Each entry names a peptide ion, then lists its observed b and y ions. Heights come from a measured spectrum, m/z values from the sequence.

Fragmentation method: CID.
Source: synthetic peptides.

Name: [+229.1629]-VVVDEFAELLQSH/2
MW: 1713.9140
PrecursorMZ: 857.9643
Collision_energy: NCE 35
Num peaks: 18
329.239 17 b1
428.307 11 b2
472.745 100 y8(2+)
484.251 6 y4
527.375 11 b3
642.402 33 b4
644.314 11 y11(2+)
726.378 39 y6
771.445 33 b5
918.513 11 b6
1073.526 11 y9
1118.593 28 b8
1188.553 6 y10
1231.677 17 b9
1287.622 6 y11
1344.761 22 b10
1472.820 17 b11
1559.852 22 b12

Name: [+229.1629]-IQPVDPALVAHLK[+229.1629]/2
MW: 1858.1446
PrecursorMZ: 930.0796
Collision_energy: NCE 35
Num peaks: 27
343.254 11 b1
376.276 17 y1
471.313 18 b2
489.360 11 y2
490.826 2 y7(2+)
539.353 2 y8(2+)
568.366 2 b3
596.866 1 y9(2+)
626.419 16 y3
667.434 7 b4
685.903 2 b11(2+)
694.927 2 y11(2+)
697.456 15 y4
742.445 2 b12(2+)
782.461 99 b5
796.524 4 y5
909.608 5 y6
980.645 2 y7
1063.635 4 b8
1077.698 100 y8
1162.703 6 b9
1192.725 7 y9
1233.740 7 b10
1370.799 8 b11
1388.846 21 y11
1483.883 3 b12
1516.905 4 y12

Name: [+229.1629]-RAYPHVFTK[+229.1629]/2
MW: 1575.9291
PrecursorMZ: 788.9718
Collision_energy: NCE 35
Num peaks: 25
359.216 10 b4(2+)
362.234 1 y4(2+)
376.276 100 y1
386.271 31 b1
427.745 16 b5(2+)
430.763 4 y5(2+)
457.308 12 b2
477.323 44 y2
479.290 5 y6(2+)
550.814 16 b7(2+)
560.821 45 y7(2+)
596.340 12 y8(2+)
601.338 18 b8(2+)
620.372 45 b3
624.392 100 y3
717.424 55 b4
723.460 59 y4
854.483 13 b5
860.519 10 y5
953.552 49 b6
957.572 64 y6
1100.620 12 b7
1120.635 22 y7
1191.672 39 y8
1201.668 34 b8

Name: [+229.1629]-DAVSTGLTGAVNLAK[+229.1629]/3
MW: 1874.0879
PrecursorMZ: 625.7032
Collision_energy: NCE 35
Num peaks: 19
376.276 70 y1
387.258 2 y5(2+)
447.313 100 y2
501.811 2 y8(2+)
515.303 19 b3
558.353 2 y9(2+)
560.397 19 y3
586.864 6 y10(2+)
602.335 17 b4
674.440 38 y4
703.382 2 b5
760.404 6 b6
773.508 11 y5
844.545 4 y6
873.488 11 b7
901.567 4 y7
974.536 4 b8
1102.594 6 b10
1201.663 2 b11

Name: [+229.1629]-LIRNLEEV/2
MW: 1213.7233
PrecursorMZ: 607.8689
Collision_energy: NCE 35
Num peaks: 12
343.254 10 b1
363.745 8 b4(2+)
420.287 7 b5(2+)
436.745 3 y7(2+)
456.338 8 b2
484.808 55 b6(2+)
549.329 100 b7(2+)
726.482 2 b4
759.400 5 y6
839.566 3 b5
872.484 12 y7
968.609 5 b6

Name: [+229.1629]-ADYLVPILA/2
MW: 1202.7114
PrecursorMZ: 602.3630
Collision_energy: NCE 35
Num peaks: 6
203.139 2 y2
413.276 62 y4
512.344 2 y5
692.382 2 b4
791.450 100 b5
1001.587 14 b7

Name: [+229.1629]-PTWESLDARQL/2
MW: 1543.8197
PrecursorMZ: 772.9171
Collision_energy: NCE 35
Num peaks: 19
301.666 1 y5(2+)
416.262 2 y3
428.271 4 b2
487.299 94 y4
602.326 4 y5
609.809 1 y10(2+)
614.350 7 b3
643.341 31 b9(2+)
707.370 43 b10(2+)
715.410 5 y6
743.393 27 b4
802.442 10 y7
830.425 5 b5
931.484 4 y8
943.509 5 b6
1058.536 100 b7
1117.564 4 y9
1129.573 4 b8
1218.611 3 y10

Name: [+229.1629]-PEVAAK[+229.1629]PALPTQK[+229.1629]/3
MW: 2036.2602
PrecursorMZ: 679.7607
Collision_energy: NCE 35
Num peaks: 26
351.721 3 y4(2+)
376.276 11 y1
456.266 19 b2
492.308 1 y7(2+)
504.334 8 y2
527.837 100 b6(2+)
555.334 9 b3
576.363 3 b7(2+)
605.382 6 y3
611.882 55 b8(2+)
626.371 21 b4
668.424 90 b9(2+)
697.408 16 b5
702.435 90 y4
706.456 7 y9(2+)
716.950 2 b10(2+)
741.974 14 y10(2+)
767.474 6 b11(2+)
791.508 17 y11(2+)
815.519 12 y5
831.503 6 b12(2+)
856.030 4 y12(2+)
886.556 4 y6
983.609 54 y7
1054.666 6 b6
1335.840 3 b9

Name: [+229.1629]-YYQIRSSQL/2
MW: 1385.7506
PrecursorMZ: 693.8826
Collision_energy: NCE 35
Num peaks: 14
393.234 22 b1
477.274 38 b5(2+)
520.790 10 b6(2+)
556.297 21 b2
564.306 16 b7(2+)
590.326 13 y5
628.335 100 b8(2+)
684.355 73 b3
703.410 8 y6
797.440 32 b4
831.468 17 y7
953.541 3 b5
994.532 56 y8
1127.605 3 b7